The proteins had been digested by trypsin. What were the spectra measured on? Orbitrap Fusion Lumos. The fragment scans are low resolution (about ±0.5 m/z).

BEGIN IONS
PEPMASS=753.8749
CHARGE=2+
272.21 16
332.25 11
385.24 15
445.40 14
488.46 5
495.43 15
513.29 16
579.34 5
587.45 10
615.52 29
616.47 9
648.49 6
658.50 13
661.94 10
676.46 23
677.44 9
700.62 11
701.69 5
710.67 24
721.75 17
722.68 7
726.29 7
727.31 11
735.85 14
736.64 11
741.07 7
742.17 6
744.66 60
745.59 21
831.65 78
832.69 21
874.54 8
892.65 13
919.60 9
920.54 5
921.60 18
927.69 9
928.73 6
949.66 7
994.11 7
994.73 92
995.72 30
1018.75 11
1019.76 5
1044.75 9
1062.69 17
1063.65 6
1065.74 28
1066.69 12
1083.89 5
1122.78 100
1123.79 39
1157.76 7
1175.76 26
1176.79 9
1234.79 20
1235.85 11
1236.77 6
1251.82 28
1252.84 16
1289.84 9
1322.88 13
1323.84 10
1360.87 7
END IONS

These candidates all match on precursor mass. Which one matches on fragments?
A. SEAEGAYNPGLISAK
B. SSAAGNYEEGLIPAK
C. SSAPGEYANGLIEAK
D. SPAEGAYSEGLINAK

D, peptide SPAEGAYSEGLINAK.

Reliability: very high
Identified fragments: 1122.78 y11; 994.73 y9; 831.65 y8; 744.66 y7; 1123.79 y11 13C; 995.72 y9 13C; 615.52 y6; 1251.82 y12; 1065.74 y10; 1175.76 b12; 710.67 y14(2+); 676.46 b7; 832.69 y8 13C; 745.59 y7 13C; 1234.79 y12-NH3; 921.60 a10; 1062.69 b11; 513.29 b6; 1252.84 y12 13C; 385.24 b4; 495.43 b6-H2O; 445.40 y4; 658.50 b7-H2O; 1322.88 y13; 892.65 b9; 1066.69 y10 13C; 332.25 y3; 1235.85 y12-NH3 13C; 661.94 y13(2+); 1323.84 y13 13C; 1176.79 b12 13C; 677.44 b7 13C; 1289.84 b13; 616.47 y6 13C; 874.54 b9-H2O; 949.66 b10; 1360.87 b14; 1157.76 b12-H2O; 648.49 a7; 1063.65 b11 13C